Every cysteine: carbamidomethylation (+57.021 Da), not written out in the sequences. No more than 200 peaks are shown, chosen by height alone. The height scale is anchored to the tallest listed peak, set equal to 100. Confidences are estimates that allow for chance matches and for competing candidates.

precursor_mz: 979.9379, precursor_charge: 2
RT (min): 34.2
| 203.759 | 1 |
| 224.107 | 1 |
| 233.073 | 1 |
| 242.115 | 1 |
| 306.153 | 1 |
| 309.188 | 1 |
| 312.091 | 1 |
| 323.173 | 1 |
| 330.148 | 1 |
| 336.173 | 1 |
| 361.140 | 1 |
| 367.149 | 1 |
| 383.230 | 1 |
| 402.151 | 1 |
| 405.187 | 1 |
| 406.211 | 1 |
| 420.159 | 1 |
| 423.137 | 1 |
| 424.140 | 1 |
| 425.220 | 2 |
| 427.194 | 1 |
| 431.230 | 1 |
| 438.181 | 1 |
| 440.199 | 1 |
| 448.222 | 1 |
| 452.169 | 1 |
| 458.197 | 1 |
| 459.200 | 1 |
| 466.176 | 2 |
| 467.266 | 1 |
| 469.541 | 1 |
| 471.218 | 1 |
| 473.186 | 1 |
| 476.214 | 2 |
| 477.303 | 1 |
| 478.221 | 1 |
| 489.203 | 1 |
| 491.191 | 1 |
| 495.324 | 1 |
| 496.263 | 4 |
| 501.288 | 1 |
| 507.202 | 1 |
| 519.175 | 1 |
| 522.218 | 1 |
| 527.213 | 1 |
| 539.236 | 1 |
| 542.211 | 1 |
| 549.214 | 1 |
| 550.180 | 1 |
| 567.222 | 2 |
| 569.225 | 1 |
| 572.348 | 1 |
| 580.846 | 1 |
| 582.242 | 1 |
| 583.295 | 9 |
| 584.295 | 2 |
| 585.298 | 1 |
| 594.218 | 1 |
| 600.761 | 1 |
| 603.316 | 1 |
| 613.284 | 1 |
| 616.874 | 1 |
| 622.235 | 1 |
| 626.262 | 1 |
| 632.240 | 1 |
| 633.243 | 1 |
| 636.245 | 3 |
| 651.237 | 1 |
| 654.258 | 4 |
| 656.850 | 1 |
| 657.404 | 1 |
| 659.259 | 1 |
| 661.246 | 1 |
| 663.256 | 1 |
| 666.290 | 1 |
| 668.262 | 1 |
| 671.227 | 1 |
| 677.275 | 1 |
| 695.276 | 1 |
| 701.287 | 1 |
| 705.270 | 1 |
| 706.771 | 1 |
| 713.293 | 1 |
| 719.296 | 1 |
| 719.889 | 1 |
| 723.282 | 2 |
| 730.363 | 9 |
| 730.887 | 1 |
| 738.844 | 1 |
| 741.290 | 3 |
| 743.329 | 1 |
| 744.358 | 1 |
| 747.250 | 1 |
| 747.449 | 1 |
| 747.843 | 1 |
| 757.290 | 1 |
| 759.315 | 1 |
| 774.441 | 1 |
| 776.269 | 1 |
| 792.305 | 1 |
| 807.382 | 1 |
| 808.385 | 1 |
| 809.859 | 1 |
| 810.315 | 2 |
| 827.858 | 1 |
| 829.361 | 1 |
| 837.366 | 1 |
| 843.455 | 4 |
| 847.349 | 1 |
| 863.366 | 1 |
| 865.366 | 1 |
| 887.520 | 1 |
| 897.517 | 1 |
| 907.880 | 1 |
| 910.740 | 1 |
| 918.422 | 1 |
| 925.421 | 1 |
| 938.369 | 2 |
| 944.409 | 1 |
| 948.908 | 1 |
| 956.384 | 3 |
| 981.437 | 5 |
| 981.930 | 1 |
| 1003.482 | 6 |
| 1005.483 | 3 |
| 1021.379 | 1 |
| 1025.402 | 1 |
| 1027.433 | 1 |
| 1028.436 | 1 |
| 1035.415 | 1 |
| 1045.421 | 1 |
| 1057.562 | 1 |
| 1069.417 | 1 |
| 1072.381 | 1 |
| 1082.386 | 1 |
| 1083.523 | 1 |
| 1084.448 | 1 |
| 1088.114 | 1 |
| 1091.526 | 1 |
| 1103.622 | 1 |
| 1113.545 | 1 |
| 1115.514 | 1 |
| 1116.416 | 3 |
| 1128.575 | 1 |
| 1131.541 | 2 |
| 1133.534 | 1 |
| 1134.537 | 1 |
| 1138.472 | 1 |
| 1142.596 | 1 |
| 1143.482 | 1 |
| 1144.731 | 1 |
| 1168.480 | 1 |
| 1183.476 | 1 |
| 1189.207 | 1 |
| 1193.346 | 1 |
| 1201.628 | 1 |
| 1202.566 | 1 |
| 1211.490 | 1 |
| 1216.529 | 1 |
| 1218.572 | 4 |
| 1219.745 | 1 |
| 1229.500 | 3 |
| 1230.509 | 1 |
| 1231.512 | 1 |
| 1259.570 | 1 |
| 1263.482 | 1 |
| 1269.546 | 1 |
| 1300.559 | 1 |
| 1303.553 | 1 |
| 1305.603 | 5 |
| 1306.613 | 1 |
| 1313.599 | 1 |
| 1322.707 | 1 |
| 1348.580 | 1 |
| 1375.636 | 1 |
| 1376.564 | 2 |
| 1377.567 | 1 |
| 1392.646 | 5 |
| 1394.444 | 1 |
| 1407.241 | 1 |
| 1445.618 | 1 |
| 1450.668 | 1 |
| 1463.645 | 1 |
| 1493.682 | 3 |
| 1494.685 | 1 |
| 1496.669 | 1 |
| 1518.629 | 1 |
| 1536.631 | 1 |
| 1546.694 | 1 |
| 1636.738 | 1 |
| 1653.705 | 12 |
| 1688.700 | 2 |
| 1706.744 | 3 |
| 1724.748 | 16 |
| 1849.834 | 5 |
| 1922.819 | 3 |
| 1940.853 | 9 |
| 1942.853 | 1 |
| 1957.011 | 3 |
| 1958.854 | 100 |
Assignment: AYACTSSSQCLFSAFMK
How sure: highly likely
PTMs: only the fixed ones
Chemical formula: C84H127N21O27S3
Theoretical neutral mass: 1957.8372 Da
Mass error: +12.2 ppm
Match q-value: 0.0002
Neutral mass: 1957.861 Da
Stretches of unproven order: F15-K17
Peak labels: 420.16 -> internal-ACTS; 425.22 -> y3; 438.18 -> a4; 466.18 -> b4; 496.26 -> y4; 549.21 -> b5-H2O; 567.22 -> b5; 583.30 -> y5; 584.30 -> y5 isotope; 585.30 -> y5 2nd isotope; 626.26 -> a6; 636.25 -> b6-H2O; 654.26 -> b6; 713.29 -> a7; 723.28 -> b7-H2O; 730.36 -> y6; 738.84 -> y13-NH3 2+; 741.29 -> b7; 810.32 -> b8-H2O; 843.46 -> y7; 938.37 -> b9-H2O; 944.41 -> y16 2+; 956.38 -> b9; 1003.48 -> y8; 1113.55 -> y9-H2O; 1116.42 -> b10; 1131.54 -> y9; 1211.49 -> b11-H2O; 1218.57 -> y10; 1229.50 -> b11; 1230.51 -> b11 isotope; 1231.51 -> b11 2nd isotope; 1305.60 -> y11; 1306.61 -> y11 isotope; 1348.58 -> a12; 1376.56 -> b12; 1377.57 -> b12 isotope; 1392.65 -> y12; 1493.68 -> y13; 1494.69 -> y13 isotope; 1653.71 -> y14; 1706.74 -> y15-H2O; 1724.75 -> y15; 1958.85 -> prec

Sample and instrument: Source species: Phytophthora nicotianae. The sample: material: zoospore flagella membrane fraction; time: zoospore stage; medium: V8 liquid medium, then 2% water agar for 7 days, zoospores released in water; extract: membrane-enriched (Mem-PER), SDS-PAGE gel band in-gel tryptic digest. The sample was digested using trypsin. Data were collected on timsTOF Pro.